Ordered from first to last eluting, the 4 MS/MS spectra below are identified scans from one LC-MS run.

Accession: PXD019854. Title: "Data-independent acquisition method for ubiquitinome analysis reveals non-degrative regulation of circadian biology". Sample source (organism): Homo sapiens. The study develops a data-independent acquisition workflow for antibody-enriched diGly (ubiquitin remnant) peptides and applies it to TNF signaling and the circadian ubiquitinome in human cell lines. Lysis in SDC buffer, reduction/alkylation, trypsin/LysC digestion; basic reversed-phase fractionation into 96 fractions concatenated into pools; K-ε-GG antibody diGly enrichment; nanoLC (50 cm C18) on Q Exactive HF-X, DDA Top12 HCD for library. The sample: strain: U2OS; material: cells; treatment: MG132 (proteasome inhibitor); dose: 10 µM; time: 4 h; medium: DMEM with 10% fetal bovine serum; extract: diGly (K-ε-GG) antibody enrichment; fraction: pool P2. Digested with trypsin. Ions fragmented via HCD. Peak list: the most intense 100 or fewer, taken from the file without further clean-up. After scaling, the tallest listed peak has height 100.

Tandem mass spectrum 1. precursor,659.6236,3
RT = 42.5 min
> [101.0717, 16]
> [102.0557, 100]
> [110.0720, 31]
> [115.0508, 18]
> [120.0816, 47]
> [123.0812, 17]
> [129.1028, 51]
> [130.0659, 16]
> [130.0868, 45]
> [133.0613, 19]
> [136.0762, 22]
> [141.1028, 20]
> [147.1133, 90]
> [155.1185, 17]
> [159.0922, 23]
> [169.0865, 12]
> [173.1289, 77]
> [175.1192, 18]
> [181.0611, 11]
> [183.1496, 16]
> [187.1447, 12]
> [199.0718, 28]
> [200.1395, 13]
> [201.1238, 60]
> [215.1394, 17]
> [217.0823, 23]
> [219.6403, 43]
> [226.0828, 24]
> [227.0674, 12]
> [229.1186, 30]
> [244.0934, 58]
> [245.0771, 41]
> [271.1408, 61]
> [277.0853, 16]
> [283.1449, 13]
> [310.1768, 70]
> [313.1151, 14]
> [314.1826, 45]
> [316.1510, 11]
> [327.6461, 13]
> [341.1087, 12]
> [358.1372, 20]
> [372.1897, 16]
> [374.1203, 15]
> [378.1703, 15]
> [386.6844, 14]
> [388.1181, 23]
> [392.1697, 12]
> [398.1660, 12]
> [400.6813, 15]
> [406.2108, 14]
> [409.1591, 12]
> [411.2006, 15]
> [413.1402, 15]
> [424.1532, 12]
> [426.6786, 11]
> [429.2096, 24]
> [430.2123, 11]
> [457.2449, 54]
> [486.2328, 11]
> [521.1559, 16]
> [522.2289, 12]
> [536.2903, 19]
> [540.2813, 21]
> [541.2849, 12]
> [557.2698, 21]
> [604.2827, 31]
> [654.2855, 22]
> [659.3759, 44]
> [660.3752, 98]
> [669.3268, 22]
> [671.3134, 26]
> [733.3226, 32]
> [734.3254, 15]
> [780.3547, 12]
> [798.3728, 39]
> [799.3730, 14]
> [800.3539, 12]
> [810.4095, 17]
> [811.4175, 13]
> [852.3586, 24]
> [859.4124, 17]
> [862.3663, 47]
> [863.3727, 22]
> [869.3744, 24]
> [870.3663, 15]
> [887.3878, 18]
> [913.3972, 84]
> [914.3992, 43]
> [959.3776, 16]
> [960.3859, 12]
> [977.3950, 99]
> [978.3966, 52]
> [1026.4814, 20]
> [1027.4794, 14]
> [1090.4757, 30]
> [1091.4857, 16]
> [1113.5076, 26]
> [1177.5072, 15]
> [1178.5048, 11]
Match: AK(gg)DQNESLDEEM(ox)FYK
Confidence: firm
Precursor mass error: +1.0 ppm; Protein's organism: Homo sapiens; Neutral mass: 1975.849 Da; Stretches of unproven order: A1-K2
Annotation:
| m/z | ion |
|---|---|
| 102.0557 | imm. E |
| 977.3950 | y7 |
| 147.1133 | y1 |
| 913.3972 | y7-CH4SO |
| 310.1768 | y2 |
| 457.2449 | y3 |
| 978.3966 | y7 13C |
| 129.1028 | y1-H2O |
| 862.3663 | y6 |
| 120.0816 | imm. F |
| 130.0868 | y1-NH3 |
| 314.1826 | b2 |
| 914.3992 | y7-CH4SO 13C |
| 798.3728 | y6-CH4SO |
| 733.3226 | y5 |
| 604.2827 | y4 |
| 1090.4757 | y8 |
| 1113.5076 | y9-CH4SO |
| 671.3134 | b5 |
| 429.2096 | b3 |
| 869.3744 | b7-H2O |
| 863.3727 | y6 13C |
| 654.2855 | b5-NH3 |
| 669.3268 | y5-CH4SO |
| 136.0762 | imm. Y |
| 557.2698 | b4 |
| 540.2813 | y4-CH4SO |
| 1026.4814 | y8-CH4SO |
| 358.1372 | int DQN |
| 887.3878 | b7 |
| 101.0717 | imm. Q |
| 959.3776 | y7-H2O |
| 521.1559 | int DEEM(ox) |
| 1091.4857 | y8 13C |
| 1177.5072 | y9 |
| 734.3254 | y5 13C |
| 870.3663 | b7-NH3 |
| 374.1203 | int DEE |
| 400.6813 | b6(2+) |
| 411.2006 | b3-H2O |
| 799.3730 | y6-CH4SO 13C |
| 1027.4794 | y8-CH4SO 13C |
| 327.6461 | b5-NH3(2+) |
| 960.3859 | y7-H2O 13C |
| 392.1697 | b6-NH3(2+) |
| 541.2849 | y4-CH4SO 13C |
| 800.3539 | b6 |
| 424.1532 | int EM(ox)F |
| 1178.5048 | y9 13C |
| 486.2328 | int K(gg)DQ |
| 316.1510 | int SLD |
| 430.2123 | b3 13C |

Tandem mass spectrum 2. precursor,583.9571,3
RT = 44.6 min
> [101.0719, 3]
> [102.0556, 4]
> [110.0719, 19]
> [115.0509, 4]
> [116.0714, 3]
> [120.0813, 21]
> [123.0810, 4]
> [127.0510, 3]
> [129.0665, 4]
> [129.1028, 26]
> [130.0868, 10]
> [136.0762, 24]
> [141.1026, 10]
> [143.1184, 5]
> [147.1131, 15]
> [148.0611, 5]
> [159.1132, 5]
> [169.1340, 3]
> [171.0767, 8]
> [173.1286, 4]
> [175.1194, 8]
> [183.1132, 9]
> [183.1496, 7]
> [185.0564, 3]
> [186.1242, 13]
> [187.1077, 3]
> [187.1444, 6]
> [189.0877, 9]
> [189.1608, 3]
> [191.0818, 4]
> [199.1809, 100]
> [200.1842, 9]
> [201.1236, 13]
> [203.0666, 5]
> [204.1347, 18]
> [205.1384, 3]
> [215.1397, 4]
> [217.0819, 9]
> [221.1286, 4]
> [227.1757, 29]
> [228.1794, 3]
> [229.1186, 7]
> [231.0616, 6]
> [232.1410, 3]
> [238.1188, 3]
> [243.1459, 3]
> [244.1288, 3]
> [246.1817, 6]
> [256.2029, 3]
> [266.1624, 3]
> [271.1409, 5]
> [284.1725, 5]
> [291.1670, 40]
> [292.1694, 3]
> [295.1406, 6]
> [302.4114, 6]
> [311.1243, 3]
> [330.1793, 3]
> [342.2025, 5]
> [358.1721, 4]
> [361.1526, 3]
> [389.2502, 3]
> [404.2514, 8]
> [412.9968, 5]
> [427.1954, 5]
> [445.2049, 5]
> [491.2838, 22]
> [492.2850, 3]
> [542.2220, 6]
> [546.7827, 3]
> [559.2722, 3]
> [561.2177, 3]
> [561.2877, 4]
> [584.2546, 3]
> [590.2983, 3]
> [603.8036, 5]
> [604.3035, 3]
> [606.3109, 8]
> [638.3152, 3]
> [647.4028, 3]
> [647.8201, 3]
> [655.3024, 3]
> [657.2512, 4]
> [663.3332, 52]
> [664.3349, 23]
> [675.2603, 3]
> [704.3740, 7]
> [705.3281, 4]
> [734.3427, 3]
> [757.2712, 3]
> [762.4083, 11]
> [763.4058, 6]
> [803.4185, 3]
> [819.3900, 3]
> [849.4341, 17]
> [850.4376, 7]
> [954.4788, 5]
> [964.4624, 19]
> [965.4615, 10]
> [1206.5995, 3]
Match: ILDDSK(gg)DSVGDSLSGK
Confidence: firm
Precursor mass error: +3.8 ppm; Protein's organism: Homo sapiens; Neutral mass: 1748.849 Da; Stretches of unproven order: D4-S5
Annotation:
| m/z | ion |
|---|---|
| 199.1809 | a2 |
| 663.3332 | y7 |
| 291.1670 | y3 |
| 227.1757 | b2 |
| 129.1028 | y1-H2O |
| 664.3349 | y7 13C |
| 491.2838 | y5 |
| 964.4624 | y10 |
| 204.1347 | y2 |
| 849.4341 | y9 |
| 147.1131 | y1 |
| 186.1242 | y2-H2O |
| 201.1236 | int SL |
| 762.4083 | y8 |
| 965.4615 | y10 13C |
| 130.0868 | y1-NH3 |
| 183.1132 | int SL-H2O |
| 200.1842 | a2 13C |
| 404.2514 | y4 |
| 606.3109 | y6 |
| 229.1186 | int LD |
| 850.4376 | y9 13C |
| 231.0616 | int DD |
| 763.4058 | y8 13C |
| 445.2049 | int DSK(gg) |
| 603.8036 | y11(2+) |
| 427.1954 | int DSK(gg)-H2O |
| 203.0666 | int DS |
| 342.2025 | b3 |
| 173.1286 | int SL-CO |
| 358.1721 | int K(gg)D |
| 244.1288 | int SVG |
| 330.1793 | int SK(gg) |
| 187.1077 | y2-NH3 |
| 638.3152 | y12-H2O(2+) |
| 228.1794 | b2 13C |
| 292.1694 | y3 13C |
| 492.2850 | y5 13C |
| 205.1384 | y2 13C |
| 604.3035 | y11(2+) 13C |
| 185.0564 | int DS-H2O |
| 1206.5995 | y11 |

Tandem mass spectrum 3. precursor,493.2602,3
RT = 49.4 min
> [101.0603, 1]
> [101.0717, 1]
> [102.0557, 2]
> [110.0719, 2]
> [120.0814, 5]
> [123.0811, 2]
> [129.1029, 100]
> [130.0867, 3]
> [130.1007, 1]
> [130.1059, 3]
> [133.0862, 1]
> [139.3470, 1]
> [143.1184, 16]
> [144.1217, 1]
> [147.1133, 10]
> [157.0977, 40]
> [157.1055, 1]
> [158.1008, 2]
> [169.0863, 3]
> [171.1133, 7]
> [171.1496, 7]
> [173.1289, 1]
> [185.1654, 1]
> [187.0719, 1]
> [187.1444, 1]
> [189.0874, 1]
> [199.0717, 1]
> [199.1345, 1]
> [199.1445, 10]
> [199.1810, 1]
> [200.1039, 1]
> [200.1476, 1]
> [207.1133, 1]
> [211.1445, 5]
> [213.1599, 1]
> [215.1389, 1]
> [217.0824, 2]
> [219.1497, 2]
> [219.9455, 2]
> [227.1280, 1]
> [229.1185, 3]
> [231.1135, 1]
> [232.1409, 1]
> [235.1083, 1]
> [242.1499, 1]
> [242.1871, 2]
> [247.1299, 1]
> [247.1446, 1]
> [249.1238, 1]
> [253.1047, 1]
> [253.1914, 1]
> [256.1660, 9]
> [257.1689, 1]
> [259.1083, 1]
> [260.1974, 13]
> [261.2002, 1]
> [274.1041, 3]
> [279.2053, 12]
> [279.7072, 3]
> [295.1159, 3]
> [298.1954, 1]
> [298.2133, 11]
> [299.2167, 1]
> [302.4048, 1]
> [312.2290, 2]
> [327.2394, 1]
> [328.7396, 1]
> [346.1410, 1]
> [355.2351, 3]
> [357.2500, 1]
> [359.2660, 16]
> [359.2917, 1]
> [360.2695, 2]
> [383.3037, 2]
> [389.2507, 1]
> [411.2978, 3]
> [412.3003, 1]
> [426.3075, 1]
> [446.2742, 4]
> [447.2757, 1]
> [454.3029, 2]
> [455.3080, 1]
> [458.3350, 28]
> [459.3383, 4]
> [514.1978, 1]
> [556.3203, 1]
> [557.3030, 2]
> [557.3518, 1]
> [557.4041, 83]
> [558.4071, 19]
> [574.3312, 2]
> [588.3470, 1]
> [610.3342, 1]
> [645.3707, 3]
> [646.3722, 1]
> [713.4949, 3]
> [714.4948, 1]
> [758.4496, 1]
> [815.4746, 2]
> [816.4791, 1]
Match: GLEFSEGLAQGK(gg)K
Confidence: good
Precursor mass error: +1.0 ppm; Protein's organism: Homo sapiens; Neutral mass: 1476.759 Da; Stretches of unproven order: G1-L2, E3-E6
Annotation:
| m/z | ion |
|---|---|
| 129.1029 | y1-H2O |
| 143.1184 | a2 |
| 147.1133 | y1 |
| 171.1133 | b2 |
| 120.0814 | imm. F |
| 446.2742 | y3 |
| 645.3707 | y5 |
| 130.1059 | y1-H2O 13C |
| 130.0867 | y1-NH3 |
| 815.4746 | y7 |
| 557.3030 | y4-NH3 |
| 102.0557 | imm. E |
| 574.3312 | y4 |
| 389.2507 | y2 |
| 646.3722 | y5 13C |
| 144.1217 | a2 13C |
| 758.4496 | y6 |
| 816.4791 | y7 13C |
| 447.2757 | y3 13C |
| 556.3203 | y4-H2O |
| 101.0717 | imm. Q |

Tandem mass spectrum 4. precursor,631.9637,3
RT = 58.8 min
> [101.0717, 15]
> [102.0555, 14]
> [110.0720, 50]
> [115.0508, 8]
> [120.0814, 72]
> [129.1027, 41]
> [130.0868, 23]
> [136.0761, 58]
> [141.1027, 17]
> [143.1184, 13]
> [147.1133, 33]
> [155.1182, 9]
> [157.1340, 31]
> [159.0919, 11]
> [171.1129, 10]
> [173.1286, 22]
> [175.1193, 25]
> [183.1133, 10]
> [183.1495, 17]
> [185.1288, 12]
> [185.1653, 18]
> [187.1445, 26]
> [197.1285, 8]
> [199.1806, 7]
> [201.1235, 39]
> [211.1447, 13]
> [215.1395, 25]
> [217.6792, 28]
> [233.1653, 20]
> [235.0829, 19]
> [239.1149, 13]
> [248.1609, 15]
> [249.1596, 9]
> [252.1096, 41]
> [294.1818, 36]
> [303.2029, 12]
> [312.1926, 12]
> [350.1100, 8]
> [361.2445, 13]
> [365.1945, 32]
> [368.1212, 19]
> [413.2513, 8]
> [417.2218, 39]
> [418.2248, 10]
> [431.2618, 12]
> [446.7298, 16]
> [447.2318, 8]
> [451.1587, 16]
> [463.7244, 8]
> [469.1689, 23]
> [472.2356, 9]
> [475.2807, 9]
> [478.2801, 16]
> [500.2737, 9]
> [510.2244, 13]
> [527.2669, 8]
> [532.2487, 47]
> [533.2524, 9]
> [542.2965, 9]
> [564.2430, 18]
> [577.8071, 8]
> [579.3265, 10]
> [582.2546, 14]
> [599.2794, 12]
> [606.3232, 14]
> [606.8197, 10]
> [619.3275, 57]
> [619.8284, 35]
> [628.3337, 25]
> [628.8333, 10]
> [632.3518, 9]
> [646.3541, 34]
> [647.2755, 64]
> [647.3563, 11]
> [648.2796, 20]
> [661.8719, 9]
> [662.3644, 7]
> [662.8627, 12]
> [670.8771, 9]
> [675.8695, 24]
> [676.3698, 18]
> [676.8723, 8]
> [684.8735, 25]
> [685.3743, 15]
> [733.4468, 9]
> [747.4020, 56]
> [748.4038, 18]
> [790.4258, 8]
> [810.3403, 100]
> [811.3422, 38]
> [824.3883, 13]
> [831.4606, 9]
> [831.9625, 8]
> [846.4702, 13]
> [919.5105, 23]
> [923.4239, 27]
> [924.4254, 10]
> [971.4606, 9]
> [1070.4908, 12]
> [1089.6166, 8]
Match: DDHTLK(gg)FLYDDNQR
Confidence: firm
Precursor mass error: +2.1 ppm; Protein's organism: Homo sapiens; Neutral mass: 1892.869 Da; Stretches of unproven order: D1-H3, N12-Q13
Annotation:
| m/z | ion |
|---|---|
| 810.3403 | y6 |
| 120.0814 | imm. F |
| 647.2755 | y5 |
| 136.0761 | imm. Y |
| 110.0720 | imm. H |
| 532.2487 | y4 |
| 417.2218 | y3 |
| 811.3422 | y6 13C |
| 923.4239 | y7 |
| 175.1193 | y1 |
| 469.1689 | b4 |
| 648.2796 | y5 13C |
| 368.1212 | b3 |
| 564.2430 | b5-H2O |
| 451.1587 | b4-H2O |
| 101.0717 | imm. Q |
| 582.2546 | b5 |
| 824.3883 | b6 |
| 1070.4908 | y8 |
| 924.4254 | y7 13C |
| 418.2248 | y3 13C |
| 533.2524 | y4 13C |
| 971.4606 | b7 |
| 350.1100 | b3-H2O |
Likely also present: ALGTHVIHSTHTLPLTVTSQQGVK, 4+, precursor 632.10. Ions: y1 147.1133, b2 185.1288, y3 303.2029, y4 431.2618, b6 579.3265, y6 646.3541, y7 747.4020, y8 846.4702